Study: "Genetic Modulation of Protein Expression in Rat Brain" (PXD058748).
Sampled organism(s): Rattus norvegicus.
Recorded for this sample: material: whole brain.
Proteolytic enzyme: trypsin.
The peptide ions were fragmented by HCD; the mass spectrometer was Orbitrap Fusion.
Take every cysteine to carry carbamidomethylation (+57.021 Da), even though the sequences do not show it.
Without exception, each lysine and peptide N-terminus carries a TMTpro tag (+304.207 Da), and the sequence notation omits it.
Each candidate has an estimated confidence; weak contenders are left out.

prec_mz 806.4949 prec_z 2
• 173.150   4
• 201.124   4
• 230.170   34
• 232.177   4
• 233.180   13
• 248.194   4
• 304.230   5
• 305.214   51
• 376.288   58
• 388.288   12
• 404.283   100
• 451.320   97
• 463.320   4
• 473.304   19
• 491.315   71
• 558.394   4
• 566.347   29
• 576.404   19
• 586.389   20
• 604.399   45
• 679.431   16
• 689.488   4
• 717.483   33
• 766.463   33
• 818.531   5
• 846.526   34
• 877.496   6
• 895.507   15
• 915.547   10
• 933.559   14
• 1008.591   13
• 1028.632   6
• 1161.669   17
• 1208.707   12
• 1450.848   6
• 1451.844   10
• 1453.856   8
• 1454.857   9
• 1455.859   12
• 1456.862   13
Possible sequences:
1. VSILESLDK (confidence 99%)
Modified residues: only the fixed ones; Formula: C60[13C]14H128N12[15N]4O22; Error: +0.8 ppm; Share of listed intensity explained: 84%; Bonds covered: 8 of 8
Matched peaks: y1+ (451.320) | y2+ (566.347) | y3+ (679.431) | y4+ (766.463) | y5+ (895.507) | y6+ (1008.591) | y8+ (1208.707) | b1+ (404.283) | b2+ (491.315) | b3+ (604.399) | b4+ (717.483) | b5+ (846.526) | b6+ (933.559) | b8+ (1161.669) | y5-H2O+ (877.496) | b2-H2O+ (473.304) | b3-H2O+ (586.389) | b6-H2O+ (915.547) | b7-H2O+ (1028.632) | a1+ (376.288) | a2+ (463.320) | a3+ (576.404) | a4+ (689.488) | a5+ (818.531) | internal SI (201.124) | cleaved tag (305.214)